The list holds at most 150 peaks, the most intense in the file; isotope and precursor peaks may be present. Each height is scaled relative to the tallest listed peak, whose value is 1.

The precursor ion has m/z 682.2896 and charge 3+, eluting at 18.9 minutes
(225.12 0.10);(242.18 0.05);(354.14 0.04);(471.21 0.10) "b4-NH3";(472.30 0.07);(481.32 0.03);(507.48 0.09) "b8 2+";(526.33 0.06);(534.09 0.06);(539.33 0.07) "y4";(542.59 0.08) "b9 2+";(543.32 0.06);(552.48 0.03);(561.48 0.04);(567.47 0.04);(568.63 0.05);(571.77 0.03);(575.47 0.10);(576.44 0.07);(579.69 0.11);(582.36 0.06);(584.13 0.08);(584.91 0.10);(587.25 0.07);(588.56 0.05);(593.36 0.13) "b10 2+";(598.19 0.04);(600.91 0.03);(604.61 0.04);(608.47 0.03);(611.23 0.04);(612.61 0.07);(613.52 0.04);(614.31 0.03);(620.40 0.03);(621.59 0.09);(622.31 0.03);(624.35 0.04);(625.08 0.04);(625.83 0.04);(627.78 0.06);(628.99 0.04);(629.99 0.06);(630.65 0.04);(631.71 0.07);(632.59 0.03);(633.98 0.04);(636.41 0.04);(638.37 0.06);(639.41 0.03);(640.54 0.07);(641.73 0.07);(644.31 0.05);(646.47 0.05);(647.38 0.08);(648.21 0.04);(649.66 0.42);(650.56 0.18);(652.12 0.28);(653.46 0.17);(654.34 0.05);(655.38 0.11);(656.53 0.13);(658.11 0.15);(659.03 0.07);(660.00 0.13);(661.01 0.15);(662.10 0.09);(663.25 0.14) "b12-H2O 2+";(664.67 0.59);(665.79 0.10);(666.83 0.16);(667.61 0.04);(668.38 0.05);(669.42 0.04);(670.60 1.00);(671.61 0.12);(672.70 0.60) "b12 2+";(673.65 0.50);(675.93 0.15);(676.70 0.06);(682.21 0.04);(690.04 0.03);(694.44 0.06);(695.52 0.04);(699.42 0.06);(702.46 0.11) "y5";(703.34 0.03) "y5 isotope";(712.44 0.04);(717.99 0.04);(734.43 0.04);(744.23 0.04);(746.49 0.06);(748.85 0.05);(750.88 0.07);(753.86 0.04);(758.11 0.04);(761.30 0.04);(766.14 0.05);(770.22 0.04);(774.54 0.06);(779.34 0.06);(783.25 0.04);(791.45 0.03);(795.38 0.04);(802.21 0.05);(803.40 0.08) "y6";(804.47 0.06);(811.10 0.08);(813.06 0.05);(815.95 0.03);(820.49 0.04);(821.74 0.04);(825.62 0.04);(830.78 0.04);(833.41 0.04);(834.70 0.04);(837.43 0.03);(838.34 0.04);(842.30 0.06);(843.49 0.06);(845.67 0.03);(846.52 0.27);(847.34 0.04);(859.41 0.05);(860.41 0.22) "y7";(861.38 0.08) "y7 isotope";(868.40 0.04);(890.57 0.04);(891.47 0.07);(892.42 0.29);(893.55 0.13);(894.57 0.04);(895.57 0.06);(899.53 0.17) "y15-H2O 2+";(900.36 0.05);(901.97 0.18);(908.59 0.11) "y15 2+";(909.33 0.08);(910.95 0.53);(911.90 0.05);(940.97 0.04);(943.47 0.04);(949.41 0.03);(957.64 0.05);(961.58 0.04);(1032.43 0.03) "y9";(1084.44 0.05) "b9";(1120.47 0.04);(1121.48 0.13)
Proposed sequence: NDEEC[Carbamidomethyl]HLDATGTYTQYK
Est. probability: 99%
Runners-up: none found
Precursor error: -0.5 ppm; Share of listed intensity explained: 15%; Bond coverage: 7 of 16; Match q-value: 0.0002; Source protein: Integrin beta (ITGB4, A0A9L0RKR0); Position in protein: 284-300; Species: Equus caballus; Precursor neutral mass: 2043.847 Da; Order taken from the database: N1-D2, E3-D8, T14-K17

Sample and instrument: organism=Equus caballus. Protease for the digest: trypsin. The instrument was Orbitrap Fusion. Fragment m/z values are accurate only to about 0.5.